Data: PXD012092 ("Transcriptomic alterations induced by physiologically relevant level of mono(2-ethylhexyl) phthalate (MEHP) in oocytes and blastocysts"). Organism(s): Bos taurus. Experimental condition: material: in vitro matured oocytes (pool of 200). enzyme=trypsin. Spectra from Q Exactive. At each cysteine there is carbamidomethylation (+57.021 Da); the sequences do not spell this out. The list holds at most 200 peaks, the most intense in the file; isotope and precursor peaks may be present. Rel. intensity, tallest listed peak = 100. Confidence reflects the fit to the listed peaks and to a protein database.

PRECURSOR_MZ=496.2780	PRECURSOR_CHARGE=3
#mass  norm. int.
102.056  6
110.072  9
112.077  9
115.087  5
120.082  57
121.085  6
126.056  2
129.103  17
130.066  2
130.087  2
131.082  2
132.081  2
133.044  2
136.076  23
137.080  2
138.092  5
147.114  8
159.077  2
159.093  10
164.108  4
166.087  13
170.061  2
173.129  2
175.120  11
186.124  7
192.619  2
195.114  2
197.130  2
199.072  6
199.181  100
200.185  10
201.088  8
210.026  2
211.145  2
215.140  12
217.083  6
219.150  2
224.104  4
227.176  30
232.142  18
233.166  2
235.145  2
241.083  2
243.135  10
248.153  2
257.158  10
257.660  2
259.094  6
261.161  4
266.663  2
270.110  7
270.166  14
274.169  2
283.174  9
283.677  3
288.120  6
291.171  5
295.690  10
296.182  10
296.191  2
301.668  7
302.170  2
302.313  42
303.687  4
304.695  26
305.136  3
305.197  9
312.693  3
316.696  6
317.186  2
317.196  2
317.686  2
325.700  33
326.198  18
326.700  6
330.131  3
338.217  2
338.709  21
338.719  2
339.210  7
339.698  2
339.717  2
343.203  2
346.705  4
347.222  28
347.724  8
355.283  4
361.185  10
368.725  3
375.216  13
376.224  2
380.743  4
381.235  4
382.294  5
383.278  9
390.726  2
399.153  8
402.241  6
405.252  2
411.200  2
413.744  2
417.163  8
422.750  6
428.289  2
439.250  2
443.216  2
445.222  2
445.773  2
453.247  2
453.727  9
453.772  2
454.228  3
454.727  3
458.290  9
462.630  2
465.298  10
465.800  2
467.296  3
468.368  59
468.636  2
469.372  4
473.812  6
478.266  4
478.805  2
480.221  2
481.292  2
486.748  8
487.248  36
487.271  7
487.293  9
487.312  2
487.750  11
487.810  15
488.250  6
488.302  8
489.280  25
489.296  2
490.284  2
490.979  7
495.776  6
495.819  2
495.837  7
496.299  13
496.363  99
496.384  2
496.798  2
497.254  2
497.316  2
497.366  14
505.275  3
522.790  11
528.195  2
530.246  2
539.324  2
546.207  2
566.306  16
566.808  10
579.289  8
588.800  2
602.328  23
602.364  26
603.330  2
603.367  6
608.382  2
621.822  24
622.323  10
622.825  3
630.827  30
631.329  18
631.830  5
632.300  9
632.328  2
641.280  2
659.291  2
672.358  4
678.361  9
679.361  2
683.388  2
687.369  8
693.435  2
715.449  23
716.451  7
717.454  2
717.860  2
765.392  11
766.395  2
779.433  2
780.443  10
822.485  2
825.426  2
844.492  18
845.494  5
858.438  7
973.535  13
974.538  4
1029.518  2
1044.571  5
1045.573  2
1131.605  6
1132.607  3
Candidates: {"LIESAEELIKEGR": 0.99}
Molecular formula: C64H111N17O23
Error: +5.6 ppm
Explained intensity: 31%
Protein match: DnaJ homolog subfamily C member 3 (DNAJC3, Q27968)
Residues: 271-283
Neutral mass: 1485.812 Da
Order taken from the database: none
Peaks accounted for:
  102.06 E immonium
  175.12 y1
  199.18 a2
  200.19 a2 13C
  227.18 b2
  232.14 y2
  270.11 int ESA-H2O
  288.12 int ESA
  330.13 int AEE
  361.19 y3
  413.74 y7-H2O++
  417.16 int ESAE
  422.75 y7++
  443.22 int AEEL
  478.27 y8-H2O++
  487.27 y8++
  489.28 y4
  490.28 y4 13C
  522.79 y9++
  566.31 y10++
  566.81 y10++ 13C
  602.36 y5
  603.37 y5 13C
  621.82 y11-H2O++
  622.32 y11-H2O++ 13C
  622.83 y11-H2O++ 13C2
  630.83 y11++
  631.33 y11++ 13C
  631.83 y11++ 13C2
  632.33 y11++ 13C3
  678.36 y12-H2O++
  687.37 y12++
  715.45 y6
  716.45 y6 13C
  717.45 y6 13C2
  844.49 y7
  845.49 y7 13C
  973.54 y8
  974.54 y8 13C
  1044.57 y9
  1045.57 y9 13C
  1131.61 y10
  1132.61 y10 13C